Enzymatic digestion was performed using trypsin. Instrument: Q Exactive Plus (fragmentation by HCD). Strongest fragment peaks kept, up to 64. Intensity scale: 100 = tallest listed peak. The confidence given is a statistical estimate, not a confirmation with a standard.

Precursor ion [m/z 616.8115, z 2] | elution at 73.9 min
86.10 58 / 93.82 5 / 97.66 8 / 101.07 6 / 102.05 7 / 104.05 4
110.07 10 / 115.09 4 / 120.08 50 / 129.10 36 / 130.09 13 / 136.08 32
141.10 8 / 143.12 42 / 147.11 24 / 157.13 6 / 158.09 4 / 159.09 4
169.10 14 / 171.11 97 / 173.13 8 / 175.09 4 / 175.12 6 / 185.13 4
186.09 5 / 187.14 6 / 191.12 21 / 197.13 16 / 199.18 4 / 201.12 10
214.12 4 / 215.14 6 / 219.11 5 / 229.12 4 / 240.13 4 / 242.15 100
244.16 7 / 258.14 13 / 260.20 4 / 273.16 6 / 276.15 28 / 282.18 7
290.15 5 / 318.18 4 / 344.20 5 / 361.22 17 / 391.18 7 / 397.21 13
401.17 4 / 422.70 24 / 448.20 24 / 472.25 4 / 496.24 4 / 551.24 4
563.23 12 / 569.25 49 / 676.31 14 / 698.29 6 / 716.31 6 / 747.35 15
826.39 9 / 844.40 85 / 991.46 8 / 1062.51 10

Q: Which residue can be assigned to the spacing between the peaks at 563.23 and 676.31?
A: The residue matching the gap of 113.08 is leucine or isoleucine (L/I), residue mass 113.08.

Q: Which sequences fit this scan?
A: VAAFPALN(+0.98)GDEK
Assignment confidence: 0.99
Next best: -

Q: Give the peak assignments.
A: 147.11 y1 | 276.15 y2 | 391.18 y3 | 448.20 y4 | 563.23 y5 | 676.31 y6 | 747.35 y7 | 844.40 y8 | 422.70 y8 2+ | 991.46 y9 | 496.24 y9 2+ | 1062.51 y10 | 171.11 b2 | 242.15 b3 | 129.10 y1-H2O | 130.09 y1-NH3 | 258.14 y2-H2O | 826.39 y8-H2O | 143.12 a2 | 141.10 int PA-CO | 157.13 int AL-CO | 169.10 int PA | 185.13 int AL | 191.12 int AF-CO | 201.12 int LN(+0.98)-CO | 219.11 int AF | 229.12 int LN(+0.98) | 282.18 int PAL | 290.15 int AAF | 397.21 int PALN(+0.98) | 401.17 int LN(+0.98)GD | 569.25 int PALN(+0.98)GD | 86.10 imm(L/I) | 102.05 imm(E) | 120.08 imm(F)

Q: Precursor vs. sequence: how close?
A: theoretical_mz=616.8115; error=0.0 ppm.

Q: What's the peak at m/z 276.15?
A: The ion y2 gives the peak at m/z 276.15; it corresponds to the last 2 residues (EK), charge 1+.

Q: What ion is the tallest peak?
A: Assignment for m/z 242.15: b3, i.e. the first 3 residues (VAA), charge 1+.